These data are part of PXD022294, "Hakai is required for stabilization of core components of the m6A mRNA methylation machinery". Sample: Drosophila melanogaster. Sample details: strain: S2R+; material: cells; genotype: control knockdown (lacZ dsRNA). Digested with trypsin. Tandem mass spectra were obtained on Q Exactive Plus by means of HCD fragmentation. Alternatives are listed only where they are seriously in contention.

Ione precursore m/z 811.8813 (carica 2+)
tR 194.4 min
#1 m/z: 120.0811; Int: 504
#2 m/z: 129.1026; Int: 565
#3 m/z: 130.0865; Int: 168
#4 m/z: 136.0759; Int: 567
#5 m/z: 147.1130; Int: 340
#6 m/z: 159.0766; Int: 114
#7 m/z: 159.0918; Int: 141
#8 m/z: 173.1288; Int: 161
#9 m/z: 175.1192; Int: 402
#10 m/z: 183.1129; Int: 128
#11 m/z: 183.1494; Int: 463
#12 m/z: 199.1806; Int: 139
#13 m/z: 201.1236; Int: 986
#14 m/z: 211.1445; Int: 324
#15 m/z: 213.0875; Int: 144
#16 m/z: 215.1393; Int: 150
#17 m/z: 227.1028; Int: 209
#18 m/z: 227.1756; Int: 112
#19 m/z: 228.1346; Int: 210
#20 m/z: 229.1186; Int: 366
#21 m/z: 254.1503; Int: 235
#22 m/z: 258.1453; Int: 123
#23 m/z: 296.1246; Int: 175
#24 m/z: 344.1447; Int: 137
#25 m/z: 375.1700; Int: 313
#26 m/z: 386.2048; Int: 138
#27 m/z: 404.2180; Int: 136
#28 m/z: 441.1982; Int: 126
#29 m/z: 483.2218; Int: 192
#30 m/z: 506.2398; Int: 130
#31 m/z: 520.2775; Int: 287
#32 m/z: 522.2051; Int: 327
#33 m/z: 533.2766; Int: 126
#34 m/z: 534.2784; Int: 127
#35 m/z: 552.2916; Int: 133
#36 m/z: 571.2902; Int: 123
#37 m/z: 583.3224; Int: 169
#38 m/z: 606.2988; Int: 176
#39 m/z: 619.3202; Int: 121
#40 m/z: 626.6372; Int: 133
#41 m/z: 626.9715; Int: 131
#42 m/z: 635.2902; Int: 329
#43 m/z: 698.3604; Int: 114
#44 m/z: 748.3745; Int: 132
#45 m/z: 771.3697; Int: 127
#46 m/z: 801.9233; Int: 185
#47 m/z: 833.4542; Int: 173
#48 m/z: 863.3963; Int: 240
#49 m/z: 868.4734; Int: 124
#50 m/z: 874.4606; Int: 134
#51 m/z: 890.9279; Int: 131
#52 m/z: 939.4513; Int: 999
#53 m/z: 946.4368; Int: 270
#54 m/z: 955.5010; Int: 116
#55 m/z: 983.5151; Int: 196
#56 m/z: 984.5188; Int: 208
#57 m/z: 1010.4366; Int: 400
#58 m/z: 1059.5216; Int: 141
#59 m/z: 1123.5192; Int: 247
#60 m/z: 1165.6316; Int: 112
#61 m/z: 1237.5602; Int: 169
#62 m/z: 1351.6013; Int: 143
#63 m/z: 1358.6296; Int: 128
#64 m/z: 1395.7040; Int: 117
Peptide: ASLNNLM[Oxidation]DILM[Oxidation]C[Nethylmaleimide]K
Estimated probability: 0.99
Modified residues: oxidation on M7, oxidation on M11 and N-ethylmaleimide on C12
Formula: C67H115N17O23S3
Monoisotopic mass: 1621.7514 Da
Bonds covered: 11 of 12
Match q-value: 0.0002
Residues whose order the peaks leave open: A1-S2
Marked peaks:
y(1)-H2O: 129.1026
y(1)-NH3: 130.0865
y(1): 147.1130
b(2): 159.0766
b(3)-H2O: 254.1503
y(2): 375.1700
b(4): 386.2048
b(5)-NH3: 483.2218
y(3): 522.2051
y(4)-CH4SO: 571.2902
y(4): 635.2902
y(5): 748.3745
y(6): 863.3963
y(7)-CH4SO: 946.4368
y(7): 1010.4366
y(8)-CH4SO: 1059.5216
y(8): 1123.5192
y(9): 1237.5602
y(10): 1351.6013